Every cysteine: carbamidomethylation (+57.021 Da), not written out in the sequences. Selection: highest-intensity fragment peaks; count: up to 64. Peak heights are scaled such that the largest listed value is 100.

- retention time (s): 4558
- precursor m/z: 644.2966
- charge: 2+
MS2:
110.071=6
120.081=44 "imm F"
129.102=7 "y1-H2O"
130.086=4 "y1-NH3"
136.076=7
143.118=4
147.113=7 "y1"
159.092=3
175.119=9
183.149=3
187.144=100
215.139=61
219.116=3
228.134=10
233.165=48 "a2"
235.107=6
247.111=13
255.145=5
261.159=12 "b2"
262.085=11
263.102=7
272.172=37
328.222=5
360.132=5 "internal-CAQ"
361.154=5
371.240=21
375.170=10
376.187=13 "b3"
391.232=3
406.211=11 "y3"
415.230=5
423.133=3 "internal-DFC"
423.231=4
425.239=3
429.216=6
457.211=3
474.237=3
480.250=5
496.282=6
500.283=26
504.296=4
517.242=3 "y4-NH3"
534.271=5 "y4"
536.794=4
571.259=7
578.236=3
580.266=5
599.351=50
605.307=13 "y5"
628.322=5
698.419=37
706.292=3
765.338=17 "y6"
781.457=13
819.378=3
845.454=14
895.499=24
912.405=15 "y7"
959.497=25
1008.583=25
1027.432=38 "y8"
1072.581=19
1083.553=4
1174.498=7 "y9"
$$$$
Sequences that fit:
1) LFDFCAQCVK	0.99
Calculated mass: 1286.5788 Da
Error: -0.1 ppm
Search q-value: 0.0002
Protein: Phosphotransferase (A0A0F7SS58)
Protein positions: 142-151
Measured neutral mass: 1286.579 Da
Order not fixed by the main ion series: C8-V9

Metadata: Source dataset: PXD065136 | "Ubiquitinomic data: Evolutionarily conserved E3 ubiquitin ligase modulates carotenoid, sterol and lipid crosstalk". Biological source: Phaffia rhodozyma. Recorded for this sample: strain: CBS 6938; material: cells; time: 12 h culture; extract: K-ε-GG ubiquitin remnant peptide enrichment. Peptides were produced with trypsin as the protease. The measurements used Q Exactive HF-X as the mass spectrometer and HCD for fragmentation.